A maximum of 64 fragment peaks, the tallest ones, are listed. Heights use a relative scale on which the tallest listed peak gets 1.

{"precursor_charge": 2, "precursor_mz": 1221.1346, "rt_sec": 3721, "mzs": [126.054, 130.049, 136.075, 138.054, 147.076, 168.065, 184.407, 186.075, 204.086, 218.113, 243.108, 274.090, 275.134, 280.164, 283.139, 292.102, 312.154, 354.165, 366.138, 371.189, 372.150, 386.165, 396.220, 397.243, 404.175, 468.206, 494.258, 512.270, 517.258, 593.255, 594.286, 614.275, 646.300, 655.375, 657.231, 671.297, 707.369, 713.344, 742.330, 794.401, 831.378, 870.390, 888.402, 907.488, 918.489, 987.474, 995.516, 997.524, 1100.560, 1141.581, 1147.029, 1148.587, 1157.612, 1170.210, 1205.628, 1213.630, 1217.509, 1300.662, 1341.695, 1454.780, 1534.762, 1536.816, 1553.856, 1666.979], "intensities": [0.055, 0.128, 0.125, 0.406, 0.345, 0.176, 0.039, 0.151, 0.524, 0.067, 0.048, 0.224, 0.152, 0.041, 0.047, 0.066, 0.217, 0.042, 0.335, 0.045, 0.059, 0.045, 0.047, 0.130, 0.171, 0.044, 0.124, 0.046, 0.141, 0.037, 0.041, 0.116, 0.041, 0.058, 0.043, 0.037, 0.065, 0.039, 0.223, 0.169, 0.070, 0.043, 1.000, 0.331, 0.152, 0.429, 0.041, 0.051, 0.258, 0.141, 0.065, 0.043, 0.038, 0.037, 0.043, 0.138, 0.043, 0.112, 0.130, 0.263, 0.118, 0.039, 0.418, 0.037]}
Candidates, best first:
  VTPVDPNALSFSLLVGGQELEGAQ	0.99
Chemical formula: C108H173N27O37
Monoisotopic mass: 2440.2486 Da
Precursor error: +2.5 ppm
Matched intensity: 63%
Cleavages seen: 16 of 23
Protein match: Mucosal addressin cell adhesion molecule 1 (MADCAM1, Q13477)
Position in protein: 139-162
Protein's organism: Homo sapiens
Order taken from the database: V1-V4, P6-A8, S10-F11, G17-Q18
Peak annotations:
y9 888.402
y10 987.474
b15 1553.856
y1 147.076
b9 907.488
b14 1454.780
y11 1100.560
int. PVD 312.154
y4 404.175
b8 794.401
y3 275.134
b11 1141.581
y5 517.258
y12 1213.630
b4 397.243
b13 1341.695
y1-NH3 130.049
b5-H2O 494.258
y15 1534.762
y13 1300.662
y8 831.378
y2 218.113
int. GGQE 372.150
int. GGQ 243.108
int. PNAL 396.220
int. PNA 283.139
b5 512.270
int. QEL 371.189
y4-H2O 386.165
y9-H2O 870.390
int. PVDPNA 594.286
y6 646.300
b3-H2O 280.164
b15-NH3 1536.816

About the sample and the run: Biological source: Homo sapiens. The fragments were produced by HCD.